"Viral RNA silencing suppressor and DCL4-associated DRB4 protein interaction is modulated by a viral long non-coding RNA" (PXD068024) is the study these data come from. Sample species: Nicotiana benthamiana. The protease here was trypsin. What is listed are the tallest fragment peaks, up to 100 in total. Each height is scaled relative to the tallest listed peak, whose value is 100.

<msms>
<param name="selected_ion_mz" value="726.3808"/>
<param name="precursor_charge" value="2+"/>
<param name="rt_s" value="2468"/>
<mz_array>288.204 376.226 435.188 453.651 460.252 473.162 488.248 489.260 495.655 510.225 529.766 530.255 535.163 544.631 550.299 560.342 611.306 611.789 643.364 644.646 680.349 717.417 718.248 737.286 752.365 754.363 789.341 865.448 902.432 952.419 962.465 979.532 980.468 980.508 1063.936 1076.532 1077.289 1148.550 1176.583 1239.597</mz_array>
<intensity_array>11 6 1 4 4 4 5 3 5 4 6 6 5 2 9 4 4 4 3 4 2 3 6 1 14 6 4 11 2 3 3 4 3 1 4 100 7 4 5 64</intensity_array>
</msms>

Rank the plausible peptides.
VLYPNLSDFDIR
Reliability: 0.99

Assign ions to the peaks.
288.20 = y2; 550.30 = y4; 752.37 = y6; 865.45 = y7; 1076.53 = y9; 1239.60 = y10; 376.23 = b3; 962.47 = y8-NH3; 529.77 = y9-H2O^2; 530.26 = y9-NH3^2; 611.31 = y10-H2O^2; 611.79 = y10-NH3^2

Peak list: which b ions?
b3.

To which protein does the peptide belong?
Casein kinase II subunit alpha (LOC104236638, A0A1U7XPP9, Nicotiana sylvestris), residues 210 to 221; the same sequence is also encoded elsewhere (other genes: 1).